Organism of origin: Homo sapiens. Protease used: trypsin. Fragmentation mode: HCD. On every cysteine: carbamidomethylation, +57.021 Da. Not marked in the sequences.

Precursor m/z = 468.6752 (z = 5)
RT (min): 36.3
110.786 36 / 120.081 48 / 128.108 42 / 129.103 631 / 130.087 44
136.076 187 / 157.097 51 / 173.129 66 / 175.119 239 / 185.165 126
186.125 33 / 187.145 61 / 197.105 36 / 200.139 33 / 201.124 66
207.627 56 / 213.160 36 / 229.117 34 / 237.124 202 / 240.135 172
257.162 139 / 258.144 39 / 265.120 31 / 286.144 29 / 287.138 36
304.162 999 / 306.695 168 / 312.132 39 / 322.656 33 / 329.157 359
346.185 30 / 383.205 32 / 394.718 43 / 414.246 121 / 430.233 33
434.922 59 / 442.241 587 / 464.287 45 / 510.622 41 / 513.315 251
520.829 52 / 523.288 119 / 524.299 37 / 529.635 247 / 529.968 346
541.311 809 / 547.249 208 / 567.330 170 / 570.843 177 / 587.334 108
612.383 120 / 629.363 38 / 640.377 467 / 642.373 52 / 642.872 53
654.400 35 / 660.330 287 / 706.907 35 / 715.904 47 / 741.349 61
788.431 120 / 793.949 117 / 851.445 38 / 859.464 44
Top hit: GRDIVVLGVEKKSVAKLQDER (confident, 99%)
Mods: none
Molecular formula: C101H179N31O32
Share of listed intensity explained: 80%
Backbone bonds with an ion: 14 of 20
Source protein: Proteasome subunit alpha type-7 (PSMA7, O14818)
Position in protein: 37-57
Organism: Homo sapiens
Stretches of unproven order: G1-D3, G8-V9, E10-K11, S13-V14, Q18-D19
Explained peaks: 129.103 [internal GV-CO] | 157.097 [internal GV] | 175.119 [y1] | 185.165 [internal IV-CO] | 197.105 [b2-NH3] | 200.139 [internal AK] | 201.124 [internal DI-CO] | 213.160 [internal IV] | 229.117 [internal DI] | 240.135 [internal EK-H2O] | 258.144 [internal EK] | 265.120 [y4-H2O^2] | 287.138 [y2-NH3] | 304.162 [y2] | 312.132 [b3-NH3] | 329.157 [b3] | 394.718 [y6^2] | 414.246 [a4] | 430.233 [y7^2] | 442.241 [b4] | 513.315 [a5] | 523.288 [y9^2] | 529.635 [y14^3] | 529.968 [y14^3 isotope] | 541.311 [b5] | 547.249 [y4] | 567.330 [y15^3] | 587.334 [y10^2] | 612.383 [a6] | 640.377 [b6] | 642.373 [y11-H2O^2] | 642.872 [y11-NH3^2] | 660.330 [y5] | 715.904 [y12^2] | 788.431 [y6] | 793.949 [y14^2] | 859.464 [y7]